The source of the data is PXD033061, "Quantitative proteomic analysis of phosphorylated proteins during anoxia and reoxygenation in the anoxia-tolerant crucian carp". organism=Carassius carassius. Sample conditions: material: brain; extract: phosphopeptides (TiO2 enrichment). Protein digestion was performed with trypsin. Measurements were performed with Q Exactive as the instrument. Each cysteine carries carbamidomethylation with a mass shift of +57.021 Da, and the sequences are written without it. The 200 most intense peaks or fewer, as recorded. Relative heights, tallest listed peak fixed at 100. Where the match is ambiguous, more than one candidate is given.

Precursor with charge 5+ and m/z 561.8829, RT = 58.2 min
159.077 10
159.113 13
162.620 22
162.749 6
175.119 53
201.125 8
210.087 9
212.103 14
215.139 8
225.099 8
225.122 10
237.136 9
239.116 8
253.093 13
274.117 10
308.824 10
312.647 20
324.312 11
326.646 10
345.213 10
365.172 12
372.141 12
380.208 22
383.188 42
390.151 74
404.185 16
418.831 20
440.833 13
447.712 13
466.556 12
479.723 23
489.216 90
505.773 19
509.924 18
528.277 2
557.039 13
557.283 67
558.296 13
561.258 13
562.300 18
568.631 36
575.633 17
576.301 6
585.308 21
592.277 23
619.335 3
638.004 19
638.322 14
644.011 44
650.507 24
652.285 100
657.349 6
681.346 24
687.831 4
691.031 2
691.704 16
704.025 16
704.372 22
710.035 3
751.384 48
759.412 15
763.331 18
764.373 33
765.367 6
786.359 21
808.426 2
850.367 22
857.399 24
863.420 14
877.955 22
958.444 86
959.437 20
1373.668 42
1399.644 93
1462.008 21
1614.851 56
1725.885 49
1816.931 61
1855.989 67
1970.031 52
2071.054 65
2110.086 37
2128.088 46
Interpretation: DHHVYLEGTLLKPNMVTAGHSCPTK, high, 99%
Formula: C122H193N35O37S2; Intensity explained: 36%; Bond coverage: 15 of 24; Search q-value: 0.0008; Measured neutral mass: 2804.378 Da; Peptide ends: one end was not made by the enzyme; Order not fixed by the main ion series: D1-H2, G8-T9, P13-V16, S21-C22, P23-K25
Fragment matches:
b5	652.285
y13	1399.644
b4	489.216
y9	958.444
b3	390.151
b6²⁺	383.188
y14²⁺	764.373
y8	857.399
y5	592.277
y9²⁺	479.723
y16³⁺	585.308
y7	786.359
y18³⁺	638.004
y14³⁺	509.924
b2	253.093
b7²⁺	447.712
b3-H2O	372.141
y6²⁺	365.172
b5²⁺	326.646
y3	345.213
a2	225.099
b6	765.367